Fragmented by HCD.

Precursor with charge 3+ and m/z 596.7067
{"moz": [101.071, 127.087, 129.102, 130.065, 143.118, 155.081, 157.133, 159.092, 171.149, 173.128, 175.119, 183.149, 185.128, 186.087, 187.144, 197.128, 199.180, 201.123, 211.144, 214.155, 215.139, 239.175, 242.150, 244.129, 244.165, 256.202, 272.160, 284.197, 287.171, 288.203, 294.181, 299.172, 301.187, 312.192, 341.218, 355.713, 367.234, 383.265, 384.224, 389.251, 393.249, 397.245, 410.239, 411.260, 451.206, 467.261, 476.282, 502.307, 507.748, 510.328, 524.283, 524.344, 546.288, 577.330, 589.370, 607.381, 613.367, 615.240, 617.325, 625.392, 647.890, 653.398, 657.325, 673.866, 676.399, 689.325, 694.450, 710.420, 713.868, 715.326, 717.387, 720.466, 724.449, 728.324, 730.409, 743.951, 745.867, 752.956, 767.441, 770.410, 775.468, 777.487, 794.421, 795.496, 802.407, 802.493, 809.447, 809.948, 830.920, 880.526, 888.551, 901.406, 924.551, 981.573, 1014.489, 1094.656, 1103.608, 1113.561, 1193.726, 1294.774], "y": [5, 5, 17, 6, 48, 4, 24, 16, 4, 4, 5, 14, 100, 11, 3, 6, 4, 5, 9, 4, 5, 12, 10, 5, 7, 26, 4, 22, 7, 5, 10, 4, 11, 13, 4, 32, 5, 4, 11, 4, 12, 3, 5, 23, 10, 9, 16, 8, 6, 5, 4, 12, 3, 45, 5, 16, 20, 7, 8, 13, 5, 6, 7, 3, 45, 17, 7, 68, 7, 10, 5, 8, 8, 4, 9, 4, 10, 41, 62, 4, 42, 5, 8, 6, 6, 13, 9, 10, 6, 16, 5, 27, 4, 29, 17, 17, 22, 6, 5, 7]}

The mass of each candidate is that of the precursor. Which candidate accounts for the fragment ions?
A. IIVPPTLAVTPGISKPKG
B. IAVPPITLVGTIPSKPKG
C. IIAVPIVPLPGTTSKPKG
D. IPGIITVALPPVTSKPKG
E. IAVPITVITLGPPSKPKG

E = IAVPITVITLGPPSKPKG. Per candidate, the matched b and y ions number 1 for A, 6 for B, 3 for C, 7 for D and 17 for E.

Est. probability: 99%
Identified fragments:
- y3, 301.187
- y6, 613.367
- y7, 710.420
- y7++, 355.713
- y8, 767.441
- y8++, 384.224
- y9, 880.526
- y10, 981.573
- y11, 1094.656
- y12, 1193.726
- y13, 1294.774
- y13++, 647.890
- y15++, 752.956
- y15+++, 502.307
- y16++, 802.493
- b2, 185.128
- b3, 284.197
- b7, 694.450
- y15-H2O++, 743.951
- a2, 157.133
- a3, 256.202
- internal TLG, 272.160
- internal PIT-H2O, 294.181
- internal PIT, 312.192
- internal PPSK, 410.239
- internal VPIT, 411.260
- internal PITVI, 524.344
- internal PITVIT, 625.392